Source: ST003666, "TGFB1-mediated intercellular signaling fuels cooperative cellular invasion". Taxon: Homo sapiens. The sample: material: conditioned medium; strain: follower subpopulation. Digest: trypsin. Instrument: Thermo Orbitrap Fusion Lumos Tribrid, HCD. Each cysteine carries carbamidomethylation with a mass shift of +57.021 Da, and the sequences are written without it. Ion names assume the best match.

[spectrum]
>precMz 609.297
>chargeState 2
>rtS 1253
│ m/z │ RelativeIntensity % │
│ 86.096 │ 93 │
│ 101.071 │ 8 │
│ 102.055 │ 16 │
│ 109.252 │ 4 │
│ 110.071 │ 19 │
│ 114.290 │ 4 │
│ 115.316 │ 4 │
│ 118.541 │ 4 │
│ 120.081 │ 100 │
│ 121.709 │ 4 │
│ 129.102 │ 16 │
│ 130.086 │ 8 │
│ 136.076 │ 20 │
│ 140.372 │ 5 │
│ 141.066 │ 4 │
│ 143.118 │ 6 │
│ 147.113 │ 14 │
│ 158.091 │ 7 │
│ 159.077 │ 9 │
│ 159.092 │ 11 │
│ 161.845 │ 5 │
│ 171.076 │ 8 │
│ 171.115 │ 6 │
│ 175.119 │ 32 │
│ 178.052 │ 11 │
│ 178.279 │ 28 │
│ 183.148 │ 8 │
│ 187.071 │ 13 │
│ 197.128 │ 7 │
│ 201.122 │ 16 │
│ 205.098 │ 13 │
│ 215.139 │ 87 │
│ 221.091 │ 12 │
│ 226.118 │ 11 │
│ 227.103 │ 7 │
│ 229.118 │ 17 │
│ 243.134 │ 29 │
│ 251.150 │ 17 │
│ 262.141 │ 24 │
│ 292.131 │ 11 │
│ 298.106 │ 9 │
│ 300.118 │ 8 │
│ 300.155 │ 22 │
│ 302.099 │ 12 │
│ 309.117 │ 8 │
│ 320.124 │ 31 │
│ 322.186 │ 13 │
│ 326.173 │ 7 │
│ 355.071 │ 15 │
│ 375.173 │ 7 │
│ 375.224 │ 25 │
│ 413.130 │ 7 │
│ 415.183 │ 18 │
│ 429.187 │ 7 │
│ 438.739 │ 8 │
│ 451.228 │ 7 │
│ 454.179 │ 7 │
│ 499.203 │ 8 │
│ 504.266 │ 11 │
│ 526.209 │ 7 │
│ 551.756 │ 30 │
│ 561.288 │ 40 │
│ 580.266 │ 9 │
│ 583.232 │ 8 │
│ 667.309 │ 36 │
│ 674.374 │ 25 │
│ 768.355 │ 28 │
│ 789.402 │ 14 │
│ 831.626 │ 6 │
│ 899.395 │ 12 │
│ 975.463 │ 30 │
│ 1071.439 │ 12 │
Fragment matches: y1 147.113; y2 262.141; y3 375.224; y4 504.266; y5 561.288; y6 674.374; y7 789.402; y9 975.463; b2 243.134; b3 300.155; y1-H2O 129.102; y1-NH3 130.086; b5-H2O 526.209; a2 215.139; int(GED) 302.099; int(GEDL) 415.183; immonium L/I 86.096; immonium E 102.055
Call: LEGEDLGELDK
Conf.: near certain, 99%
PTMs: none
Neutral mass: 1216.579 Da